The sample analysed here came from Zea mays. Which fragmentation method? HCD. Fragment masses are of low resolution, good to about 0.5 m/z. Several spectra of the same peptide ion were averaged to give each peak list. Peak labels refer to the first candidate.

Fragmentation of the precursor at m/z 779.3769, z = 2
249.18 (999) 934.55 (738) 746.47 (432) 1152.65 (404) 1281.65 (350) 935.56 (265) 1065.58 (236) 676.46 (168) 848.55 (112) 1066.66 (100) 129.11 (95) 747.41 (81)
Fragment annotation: y8 (746.47); y10 +ST (934.55); y11 +M (1065.58); y12 +S (1152.65); y13 +E (1281.65); y1-H2O (129.11); a2 (249.18); y8 iso1 (747.41); y10 iso1 (935.56); y11 iso1 (1066.66)
Shortlist:
#1 YLESMSTAGPTTTAK - probable, 90%
PTMs: none
Monoisotopic mass: 1556.7392 Da
Stretches of unproven order: Y1-L2, S6-T7, A8-K15